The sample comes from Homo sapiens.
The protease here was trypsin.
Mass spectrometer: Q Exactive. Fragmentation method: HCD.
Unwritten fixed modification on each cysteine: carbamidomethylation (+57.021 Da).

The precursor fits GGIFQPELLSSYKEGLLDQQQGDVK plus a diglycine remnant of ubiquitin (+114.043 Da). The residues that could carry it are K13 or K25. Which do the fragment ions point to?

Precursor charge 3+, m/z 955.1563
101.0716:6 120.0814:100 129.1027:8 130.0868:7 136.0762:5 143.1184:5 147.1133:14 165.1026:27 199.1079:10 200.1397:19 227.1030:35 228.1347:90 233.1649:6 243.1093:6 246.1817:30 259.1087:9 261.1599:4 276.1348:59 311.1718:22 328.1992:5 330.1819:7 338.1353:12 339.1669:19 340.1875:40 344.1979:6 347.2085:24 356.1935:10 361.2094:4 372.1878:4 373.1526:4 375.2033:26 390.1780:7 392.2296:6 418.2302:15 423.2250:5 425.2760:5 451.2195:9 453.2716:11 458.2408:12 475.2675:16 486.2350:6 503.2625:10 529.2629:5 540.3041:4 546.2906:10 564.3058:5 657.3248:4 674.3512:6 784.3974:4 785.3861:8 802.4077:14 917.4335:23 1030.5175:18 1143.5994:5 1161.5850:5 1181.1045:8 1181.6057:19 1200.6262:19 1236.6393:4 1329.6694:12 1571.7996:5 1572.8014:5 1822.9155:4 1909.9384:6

The answer is K13, corresponding to GGIFQPELLSSYK(+114.04)EGLLDQQQGDVK. The modification must be on K13, not on K25, to fit y2 at 246.1817, y8 at 917.4335 and y11 at 1200.6262.

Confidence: 99%
Labelled peaks:
147.1133,y1
246.1817,y2
361.2094,y3
418.2302,y4
546.2906,y5
674.3512,y6
802.4077,y7
917.4335,y8
1030.5175,y9
1143.5994,y10
1200.6262,y11
1329.6694,y12
1571.7996,y13
1181.1045,y20^2+
228.1347,b3
375.2033,b4
503.2625,b5
129.1027,y1-H2O
130.0868,y1-NH3
529.2629,y5-NH3
657.3248,y6-NH3
784.3974,y7-H2O
785.3861,y7-NH3
486.2350,b5-NH3
200.1397,a3
347.2085,a4
475.2675,a5
199.1079,int. PE-CO
227.1030,int. PE
233.1649,int. IF-CO
261.1599,int. IF
276.1348,int. FQ
338.1353,int. SSY
340.1875,int. PEL
372.1878,int. K(+114.04)E
451.2195,int. LSSY
453.2716,int. PELL
540.3041,int. PELLS
101.0716,imm Q
120.0814,imm F
136.0762,imm Y
1181.6057,y20^2+ M+1
1572.8014,y13 M+1